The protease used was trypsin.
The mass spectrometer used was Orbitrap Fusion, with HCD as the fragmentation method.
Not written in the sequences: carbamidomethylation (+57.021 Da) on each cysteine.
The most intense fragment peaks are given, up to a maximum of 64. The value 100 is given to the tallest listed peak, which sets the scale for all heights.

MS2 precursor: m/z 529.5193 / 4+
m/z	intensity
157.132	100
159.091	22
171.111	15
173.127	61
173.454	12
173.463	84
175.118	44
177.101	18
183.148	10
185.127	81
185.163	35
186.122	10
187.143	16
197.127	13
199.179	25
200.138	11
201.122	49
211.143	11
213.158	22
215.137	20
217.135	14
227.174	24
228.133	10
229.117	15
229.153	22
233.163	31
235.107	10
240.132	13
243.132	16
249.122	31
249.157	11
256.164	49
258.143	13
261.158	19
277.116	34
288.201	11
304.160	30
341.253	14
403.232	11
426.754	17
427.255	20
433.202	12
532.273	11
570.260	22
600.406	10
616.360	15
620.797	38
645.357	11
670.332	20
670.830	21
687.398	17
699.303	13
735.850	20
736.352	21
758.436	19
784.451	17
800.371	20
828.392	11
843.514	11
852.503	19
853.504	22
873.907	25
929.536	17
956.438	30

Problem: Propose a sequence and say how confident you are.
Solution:
1. IAALFEMVGNIEKEHEER, 99%

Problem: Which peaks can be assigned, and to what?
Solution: 175.118 = y1, 304.160 = y2, 433.202 = y3, 570.260 = y4, 699.303 = y5, 956.438 = y7, 620.797 = y10 2+, 670.332 = y11 2+, 735.850 = y12 2+, 800.371 = y13 2+, 873.907 = y14 2+, 185.127 = b2, 256.164 = b3, 645.357 = b6, 157.132 = a2, 403.232 = AALF internal, 670.830 = y11 2+ isotope, 736.352 = y12 2+ isotope

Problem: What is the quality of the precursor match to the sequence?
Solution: Compared with the calculated m/z (529.5189), the error amounts to +0.7 ppm.